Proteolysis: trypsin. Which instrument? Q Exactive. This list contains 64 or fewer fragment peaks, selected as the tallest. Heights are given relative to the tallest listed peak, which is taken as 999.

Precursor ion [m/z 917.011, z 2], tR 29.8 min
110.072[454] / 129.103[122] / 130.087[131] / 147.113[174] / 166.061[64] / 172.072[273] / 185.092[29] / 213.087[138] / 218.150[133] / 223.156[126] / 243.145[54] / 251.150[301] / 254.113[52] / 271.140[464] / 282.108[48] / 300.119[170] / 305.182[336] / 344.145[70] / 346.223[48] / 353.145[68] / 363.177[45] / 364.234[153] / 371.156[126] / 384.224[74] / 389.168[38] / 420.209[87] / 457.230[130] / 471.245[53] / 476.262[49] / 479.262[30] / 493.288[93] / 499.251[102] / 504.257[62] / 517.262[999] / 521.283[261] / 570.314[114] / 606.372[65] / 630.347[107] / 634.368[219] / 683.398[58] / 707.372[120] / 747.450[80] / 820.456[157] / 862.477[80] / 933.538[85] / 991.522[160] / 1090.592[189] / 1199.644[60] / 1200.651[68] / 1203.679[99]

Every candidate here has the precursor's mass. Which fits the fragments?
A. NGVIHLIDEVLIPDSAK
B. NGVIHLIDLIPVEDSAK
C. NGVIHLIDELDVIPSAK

(A)

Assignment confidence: 99%
Peak assignments: imm. H = 110.07, y1-H2O = 129.10, y1-NH3 = 130.09, y1 = 147.11, b2 = 172.07, int(PD-CO) = 185.09, int(PD) = 213.09, y2 = 218.15, int(IH-CO) = 223.16, a3 = 243.15, int(IH) = 251.15, b3-NH3 = 254.11, b3 = 271.14, int(PDS-H2O) = 282.11, int(PDS) = 300.12, y3 = 305.18, int(DEV) = 344.15, int(IHL) = 364.23, int(PDSA) = 371.16, b4 = 384.22, y4 = 420.21, int(IDEV) = 457.23, int(LIDE) = 471.25, int(HLID) = 479.26, a5 = 493.29, y5-H2O = 499.25, b5-NH3 = 504.26, y5 = 517.26, b5 = 521.28, a6 = 606.37, y6 = 630.35, b6 = 634.37, b7 = 747.45, b8 = 862.48, b9 = 991.52, b10 = 1090.59, y11 = 1199.64, y11 13C = 1200.65, b11 = 1203.68